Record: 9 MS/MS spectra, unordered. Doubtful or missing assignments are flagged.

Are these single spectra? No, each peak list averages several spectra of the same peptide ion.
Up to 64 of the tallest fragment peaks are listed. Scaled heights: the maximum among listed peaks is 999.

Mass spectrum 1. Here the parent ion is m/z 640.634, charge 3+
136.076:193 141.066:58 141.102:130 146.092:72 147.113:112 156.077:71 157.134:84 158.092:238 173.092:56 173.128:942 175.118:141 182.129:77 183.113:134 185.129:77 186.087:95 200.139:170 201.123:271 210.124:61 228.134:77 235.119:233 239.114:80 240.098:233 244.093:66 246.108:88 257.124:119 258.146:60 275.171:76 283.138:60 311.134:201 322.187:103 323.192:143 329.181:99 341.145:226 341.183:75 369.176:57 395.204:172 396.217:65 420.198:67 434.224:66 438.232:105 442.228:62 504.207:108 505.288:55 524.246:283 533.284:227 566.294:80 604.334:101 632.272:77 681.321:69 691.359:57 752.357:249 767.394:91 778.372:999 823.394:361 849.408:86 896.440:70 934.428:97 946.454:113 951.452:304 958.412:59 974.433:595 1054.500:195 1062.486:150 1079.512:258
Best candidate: NAPHLPNDN(deam)PAPDQYQK (confidence 60%); or NAPHLPN(deam)DNPAPDQYQK (confidence 40%)
These differ only in where the modification sits.
Organism: Escherichia coli
Ion assignments for the first candidate:
* 136.076 = imm Y
* 147.113 = y1
* 158.092 = a2
* 186.087 = b2
* 258.146 = y2-17
* 275.171 = y2
* 283.138 = b3
* 341.145 = int(PDQ)
* 420.198 = b4
* 438.232 = y3
* 504.207 = int(PDQY)
* 505.288 = a5
* 533.284 = b5
* 566.294 = y4
* 632.272 = int(PDQYQ)
* 681.321 = y5
* 778.372 = y6
* 849.408 = y7
* 946.454 = y8
* 974.433 = b9

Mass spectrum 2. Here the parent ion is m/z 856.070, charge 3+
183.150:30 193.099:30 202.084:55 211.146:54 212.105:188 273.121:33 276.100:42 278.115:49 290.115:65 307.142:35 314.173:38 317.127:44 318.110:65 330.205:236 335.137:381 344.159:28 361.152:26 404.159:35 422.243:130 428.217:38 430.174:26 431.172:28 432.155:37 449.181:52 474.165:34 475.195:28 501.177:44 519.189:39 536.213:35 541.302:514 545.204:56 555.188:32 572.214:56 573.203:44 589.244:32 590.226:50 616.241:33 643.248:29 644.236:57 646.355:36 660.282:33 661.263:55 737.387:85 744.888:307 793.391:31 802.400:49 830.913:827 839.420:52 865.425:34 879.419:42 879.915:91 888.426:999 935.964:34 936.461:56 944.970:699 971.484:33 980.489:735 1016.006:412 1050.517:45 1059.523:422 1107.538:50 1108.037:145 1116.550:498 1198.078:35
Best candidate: NGYNSAALN(deam)GDMNQALREQTLER (confidence 99%)
Formula: C104H168N34O40S | Calculated mass: 2565.1878 Da | Bond coverage: 11 of 22 | Organism: Escherichia coli
Ion assignments:
* 202.084 = int(NS)
* 273.121 = int(NSA)
* 278.115 = int(YN)
* 307.142 = a3
* 317.127 = b3-18
* 318.110 = b3-17
* 335.137 = b3
* 344.159 = int(NSAA)
* 431.172 = b4-18
* 432.155 = b4-17
* 449.181 = b4
* 519.189 = b5-17
* 536.213 = b5
* 589.244 = b6-18
* 590.226 = b6-17
* 646.355 = y5
* 660.282 = b7-18
* 661.263 = b7-17
* 744.888 = y12^2
* 793.391 = y13-18^2
* 802.400 = y13^2
* 830.913 = y14^2
* 879.419 = y15-18^2
* 879.915 = y15-17^2
* 888.426 = y15^2
* 935.964 = y16-18^2
* 936.461 = y16-17^2
* 944.970 = y16^2
* 971.484 = y17-18^2
* 980.489 = y17^2
* 1016.006 = y18^2
* 1050.517 = y19-18^2
* 1059.523 = y19^2
* 1107.538 = y20-18^2
* 1108.037 = y20-17^2
* 1116.550 = y20^2
* 1198.078 = y21^2

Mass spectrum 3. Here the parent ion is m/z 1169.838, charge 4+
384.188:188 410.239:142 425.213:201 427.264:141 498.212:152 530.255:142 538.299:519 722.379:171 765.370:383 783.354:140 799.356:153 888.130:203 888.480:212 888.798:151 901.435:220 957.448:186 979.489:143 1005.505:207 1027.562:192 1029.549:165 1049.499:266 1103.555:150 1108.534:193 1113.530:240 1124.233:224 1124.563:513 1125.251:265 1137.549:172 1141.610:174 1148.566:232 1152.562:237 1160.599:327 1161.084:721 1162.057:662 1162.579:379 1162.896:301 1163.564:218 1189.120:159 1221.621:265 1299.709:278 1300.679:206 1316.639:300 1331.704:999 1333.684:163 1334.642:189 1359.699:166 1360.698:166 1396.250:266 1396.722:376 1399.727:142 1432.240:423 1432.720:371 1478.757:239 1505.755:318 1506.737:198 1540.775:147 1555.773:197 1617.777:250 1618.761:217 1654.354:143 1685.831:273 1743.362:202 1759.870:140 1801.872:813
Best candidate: NSSLQLDYATVNPYTFAEPTSPHIISAQEGRPIESLVM(ox)SAGLR (confidence 60%)
Ion assignments:
* 384.188 = b4-18
* 530.255 = b5
* 888.130 = y25^3
* 1124.233 = y31^3
* 1124.563 = y31^3 M+1
* 1162.579 = b32^3
* 1162.896 = b32^3 M+1
* 1189.120 = y22^2
* 1299.709 = y25-64^2
* 1331.704 = y25^2
* 1396.250 = y26^2
* 1555.773 = y29^2
* 1685.831 = y31^2
* 1743.362 = b32^2

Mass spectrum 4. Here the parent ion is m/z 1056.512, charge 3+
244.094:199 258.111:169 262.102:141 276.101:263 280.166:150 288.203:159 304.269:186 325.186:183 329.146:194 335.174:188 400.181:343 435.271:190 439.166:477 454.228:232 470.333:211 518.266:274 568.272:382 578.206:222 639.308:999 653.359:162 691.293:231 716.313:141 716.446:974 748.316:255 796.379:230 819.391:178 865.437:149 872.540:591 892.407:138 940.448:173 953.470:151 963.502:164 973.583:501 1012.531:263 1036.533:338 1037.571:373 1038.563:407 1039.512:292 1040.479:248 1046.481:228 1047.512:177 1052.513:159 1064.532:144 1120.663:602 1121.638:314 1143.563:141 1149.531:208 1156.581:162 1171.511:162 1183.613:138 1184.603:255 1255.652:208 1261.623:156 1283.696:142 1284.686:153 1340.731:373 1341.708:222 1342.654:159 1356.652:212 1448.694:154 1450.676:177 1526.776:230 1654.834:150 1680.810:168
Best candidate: M(ox)QYPIN(deam)EMFQTLQGEGYFTGVPAIFIR (confidence 95%)
Formula: C146H215N33O42S2 | Calculated mass: 3166.5144 Da | Bond coverage: 12 of 26 | Organism: Escherichia coli
Ion assignments:
* 244.094 = int(GEG)
* 276.101 = b2
* 288.203 = y2
* 325.186 = int(GVPA)
* 435.271 = y3
* 439.166 = b3
* 716.446 = y6
* 872.540 = y8
* 973.583 = y9
* 1120.663 = y10
* 1283.696 = y11
* 1284.686 = y11 M+1
* 1340.731 = y12
* 1356.652 = y24-17^2
* 1526.776 = y14
* 1654.834 = y15

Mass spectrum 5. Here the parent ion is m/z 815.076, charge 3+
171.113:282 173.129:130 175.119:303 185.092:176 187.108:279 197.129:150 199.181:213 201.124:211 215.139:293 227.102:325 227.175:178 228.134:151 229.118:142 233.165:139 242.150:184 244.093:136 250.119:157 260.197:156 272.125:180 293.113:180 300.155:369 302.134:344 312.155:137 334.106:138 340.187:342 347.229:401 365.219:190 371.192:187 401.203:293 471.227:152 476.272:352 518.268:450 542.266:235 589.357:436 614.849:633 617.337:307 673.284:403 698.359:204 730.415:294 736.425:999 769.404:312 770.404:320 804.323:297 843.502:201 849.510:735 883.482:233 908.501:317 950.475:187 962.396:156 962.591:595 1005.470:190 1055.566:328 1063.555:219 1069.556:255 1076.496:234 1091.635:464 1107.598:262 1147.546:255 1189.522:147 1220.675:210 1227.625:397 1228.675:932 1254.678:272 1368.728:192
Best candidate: MSDPELMTGLNYELLFLESLK (confidence 99%)
Formula: C110H175N23O35S2 | Calculated mass: 2442.2062 Da | Bond coverage: 14 of 20 | Organism: Escherichia coli
Ion assignments:
* 260.197 = y2
* 334.106 = b3
* 340.187 = int(PEL)
* 347.229 = y3
* 471.227 = int(PELM)
* 476.272 = y4
* 589.357 = y5
* 673.284 = b6
* 736.425 = y6
* 804.323 = b7
* 849.510 = y7
* 962.396 = b9
* 962.591 = y8
* 1055.566 = y18^2
* 1091.635 = y9
* 1189.522 = b11
* 1368.728 = y11

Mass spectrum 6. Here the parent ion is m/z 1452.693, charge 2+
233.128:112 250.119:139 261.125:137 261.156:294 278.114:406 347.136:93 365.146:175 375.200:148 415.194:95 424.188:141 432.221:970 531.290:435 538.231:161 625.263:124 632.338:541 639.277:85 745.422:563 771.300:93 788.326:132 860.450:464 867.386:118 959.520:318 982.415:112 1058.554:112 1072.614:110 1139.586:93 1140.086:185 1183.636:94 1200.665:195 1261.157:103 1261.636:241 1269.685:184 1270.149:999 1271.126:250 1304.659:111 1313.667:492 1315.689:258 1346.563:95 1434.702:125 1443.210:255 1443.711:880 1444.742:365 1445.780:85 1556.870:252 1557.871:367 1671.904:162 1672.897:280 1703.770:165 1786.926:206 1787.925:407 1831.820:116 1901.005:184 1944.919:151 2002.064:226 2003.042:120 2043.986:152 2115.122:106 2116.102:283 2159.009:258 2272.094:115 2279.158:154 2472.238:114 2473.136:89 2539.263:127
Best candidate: N(deam)YSPYYN(deam)TIDDLKDQIVDLTVGNNK (confidence 95%)
Formula: C128H194N30O47 | Calculated mass: 2903.3713 Da | Bond coverage: 17 of 24
Ion assignments:
* 233.128 = int(PY-28)
* 261.125 = int(PY)
* 261.156 = y2
* 375.200 = y3
* 415.194 = y4-17
* 424.188 = int(PYY)
* 432.221 = y4
* 531.290 = y5
* 632.338 = y6
* 745.422 = y7
* 771.300 = b6-18
* 860.450 = y8
* 959.520 = y9
* 1058.554 = y19^2
* 1072.614 = y10
* 1140.086 = y20^2
* 1183.636 = y11-17
* 1200.665 = y11
* 1304.659 = y23-18^2
* 1315.689 = y12
* 1556.870 = y14
* 1557.871 = y14 M+1
* 1671.904 = y15
* 1672.897 = y15 M+1
* 1786.926 = y16
* 1787.925 = y16 M+1
* 2116.102 = y19
* 2279.158 = y20
* 2539.263 = y22

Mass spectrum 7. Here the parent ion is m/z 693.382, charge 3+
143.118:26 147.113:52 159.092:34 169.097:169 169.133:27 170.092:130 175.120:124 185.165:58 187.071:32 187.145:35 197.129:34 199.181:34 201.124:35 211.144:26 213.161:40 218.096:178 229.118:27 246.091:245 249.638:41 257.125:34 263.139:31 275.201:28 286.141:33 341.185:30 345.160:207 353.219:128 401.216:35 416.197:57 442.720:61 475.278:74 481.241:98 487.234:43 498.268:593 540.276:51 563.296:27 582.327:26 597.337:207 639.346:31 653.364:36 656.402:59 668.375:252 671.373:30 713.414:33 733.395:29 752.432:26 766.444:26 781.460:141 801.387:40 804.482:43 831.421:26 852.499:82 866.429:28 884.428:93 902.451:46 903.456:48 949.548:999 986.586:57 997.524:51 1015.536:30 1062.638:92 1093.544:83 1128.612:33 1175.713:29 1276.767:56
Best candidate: N(deam)MVAAGSGITLLPALAVPPER (confidence 99%)
Formula: C92H156N24O28S | Calculated mass: 2077.1242 Da | Bond coverage: 11 of 20 | Organism: Escherichia coli
Ion assignments:
* 169.097 = int(PA)
* 169.133 = int(VP-28)
* 175.120 = y1
* 197.129 = int(VP)
* 211.144 = int(LP)
* 249.638 = y4^2
* 353.219 = int(PALA)
* 401.216 = y3
* 475.278 = y9^2
* 481.241 = y4-17
* 498.268 = y4
* 597.337 = y5
* 668.375 = y6
* 781.460 = y7
* 852.499 = y8
* 949.548 = y9
* 1062.638 = y10
* 1175.713 = y11
* 1276.767 = y12

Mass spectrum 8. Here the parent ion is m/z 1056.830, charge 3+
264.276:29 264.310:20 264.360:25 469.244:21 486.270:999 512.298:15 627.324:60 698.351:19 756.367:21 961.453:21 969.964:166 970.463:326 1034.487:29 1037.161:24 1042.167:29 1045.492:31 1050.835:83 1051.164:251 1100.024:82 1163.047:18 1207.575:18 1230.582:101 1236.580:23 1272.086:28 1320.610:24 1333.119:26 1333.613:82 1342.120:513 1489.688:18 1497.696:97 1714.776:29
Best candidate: NQLRDEVDRTVTHMQDEAANFPDPVDR (confidence 90%)
Formula: C131H206N42O48S | Calculated mass: 3167.4690 Da | Bond coverage: 9 of 26 | Organism: Escherichia coli
Ion assignments:
* 469.244 = y4-17
* 486.270 = y4
* 512.298 = b4
* 627.324 = b5
* 698.351 = y6
* 756.367 = b6
* 961.453 = b16-17^2
* 969.964 = b16^2
* 970.463 = b8
* 1034.487 = b17^2
* 1050.835 = prec-18^3
* 1051.164 = prec-17^3
* 1100.024 = y19^2
* 1230.582 = y11
* 1333.119 = b23-18^2
* 1333.613 = b23-17^2
* 1342.120 = b23^2
* 1497.696 = b26^2

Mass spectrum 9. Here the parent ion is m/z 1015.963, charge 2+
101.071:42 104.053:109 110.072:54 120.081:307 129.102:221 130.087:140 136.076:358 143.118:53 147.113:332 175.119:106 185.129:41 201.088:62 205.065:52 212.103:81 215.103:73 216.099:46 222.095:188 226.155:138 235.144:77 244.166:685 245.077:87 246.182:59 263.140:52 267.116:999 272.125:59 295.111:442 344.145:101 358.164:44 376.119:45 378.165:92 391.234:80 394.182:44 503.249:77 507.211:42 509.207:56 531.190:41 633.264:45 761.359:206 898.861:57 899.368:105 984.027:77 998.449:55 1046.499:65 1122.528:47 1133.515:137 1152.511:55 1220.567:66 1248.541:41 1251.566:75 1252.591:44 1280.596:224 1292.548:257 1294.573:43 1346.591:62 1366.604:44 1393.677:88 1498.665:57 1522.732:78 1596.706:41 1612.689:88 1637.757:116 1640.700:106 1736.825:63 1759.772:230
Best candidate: MYVDEIFSGLDYANFPK and a sodium ion in place of a proton (+21.982 Da), position not fixed by the fragments (confidence 99%)
Organism: Escherichia coli
Ion assignments:
* 104.053 = imm M
* 120.081 = imm F
* 129.102 = y1-18
* 130.087 = y1-17
* 136.076 = imm Y
* 147.113 = y1
* 215.103 = int(VD)
* 226.155 = y2-18
* 235.144 = int(YV-28)
* 244.166 = y2
* 245.077 = int(DE)
* 263.140 = int(YV)
* 267.116 = a2
* 295.111 = b2
* 344.145 = int(VDE)
* 358.164 = int(DEI)
* 378.165 = int(YVD)
* 391.234 = y3
* 394.182 = b3
* 507.211 = int(YVDE)
* 509.207 = b4
* 1046.499 = y9
* 1133.515 = y10
* 1280.596 = y11
* 1292.548 = b11
* 1393.677 = y12
* 1522.732 = y13
* 1612.689 = a14
* 1637.757 = y14
* 1640.700 = b14
* 1736.825 = y15

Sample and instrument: Material from Escherichia coli was analysed. MS/MS fragmentation: HCD.